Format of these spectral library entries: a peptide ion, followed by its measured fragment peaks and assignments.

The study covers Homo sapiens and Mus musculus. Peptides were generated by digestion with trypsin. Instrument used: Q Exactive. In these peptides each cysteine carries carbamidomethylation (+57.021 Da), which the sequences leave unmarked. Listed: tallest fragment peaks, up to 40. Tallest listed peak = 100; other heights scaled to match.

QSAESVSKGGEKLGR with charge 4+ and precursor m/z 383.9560
(126.055 : 25)
(129.102 : 90)
(131.081 : 25) (internal-SA-28)
(159.076 : 12) (internal-SA)
(159.112 : 33) (internal-SV-28)
(171.076 : 27)
(173.092 : 23) (internal-AE-28)
(175.119 : 13) (y1)
(187.107 : 9) (internal-SV)
(198.086 : 10) (b2-18)
(199.071 : 15) (b2-17)
(201.087 : 16) (internal-AE)
(216.134 : 25) (internal-SK)
(224.102 : 10)
(232.140 : 35) (y2)
(239.971 : 31)
(257.982 : 11)
(269.123 : 8) (b3-18)
(345.224 : 49) (y3)
(358.705 : 26) (y7^2+)
(373.216 : 12) (y11^3+)
(379.453 : 10) (precursor-18^4+)
(379.701 : 11) (precursor-17^4+)
(398.166 : 13) (b4-18)
(410.225 : 43)
(422.753 : 30) (y8^2+)
(454.231 : 7)
(466.268 : 100) (y9^2+)
(467.189 : 20)
(473.319 : 12) (y4)
(485.199 : 21) (b5-18)
(515.803 : 19) (y10^2+)
(518.262 : 8)
(559.319 : 50) (y11^2+)
(587.312 : 7)
(614.836 : 22) (y12-18^2+)
(623.840 : 14) (y12^2+)
(659.376 : 11) (y6)
(716.403 : 69) (y7)
(931.529 : 13) (y9)
Estimated confidence: 99%